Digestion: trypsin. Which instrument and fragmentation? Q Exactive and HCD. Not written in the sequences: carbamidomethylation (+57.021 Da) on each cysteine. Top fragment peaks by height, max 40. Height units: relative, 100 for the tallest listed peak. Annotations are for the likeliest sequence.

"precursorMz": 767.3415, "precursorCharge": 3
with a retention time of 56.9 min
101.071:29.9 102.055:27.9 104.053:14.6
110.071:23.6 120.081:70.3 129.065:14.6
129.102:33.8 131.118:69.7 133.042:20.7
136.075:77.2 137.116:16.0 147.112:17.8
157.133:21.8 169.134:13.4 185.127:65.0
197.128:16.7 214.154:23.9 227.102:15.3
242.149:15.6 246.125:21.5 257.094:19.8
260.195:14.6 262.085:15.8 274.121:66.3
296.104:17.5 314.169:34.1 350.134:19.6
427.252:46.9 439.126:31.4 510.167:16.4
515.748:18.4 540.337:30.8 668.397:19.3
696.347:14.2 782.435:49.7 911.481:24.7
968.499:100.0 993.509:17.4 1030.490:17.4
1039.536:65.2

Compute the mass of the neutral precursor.
2299.003 Da, the result of (m/z minus 1.00728) times 3.

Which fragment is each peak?
m/z 101.071: imm. Q
m/z 102.055: imm. E
m/z 104.053: imm. M
m/z 120.081: imm. F
m/z 129.065: int. AG
m/z 133.042: imm. C(cam)
m/z 136.075: imm. Y
m/z 185.127: y1
m/z 214.154: int. QL-CO
m/z 242.149: int. QL
m/z 246.125: a2
m/z 262.085: int. NM[+15.9949]
m/z 274.121: b2
m/z 314.169: y2
m/z 350.134: int. YDA
m/z 427.252: y3
m/z 439.126: int. CYD
m/z 510.167: int. CYDA
m/z 540.337: y4
m/z 668.397: y5
m/z 782.435: y6
m/z 911.481: y7
m/z 968.499: y8
m/z 1039.536: y9

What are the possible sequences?
  LCYDAFTENM[+15.9949]AGENQLLER[+10.0083] - 99%

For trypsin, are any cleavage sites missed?
Missed sites: 0.

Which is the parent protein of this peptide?
DNA-dependent protein kinase catalytic subunit (PRKDC, P78527), residues 1918 to 1936.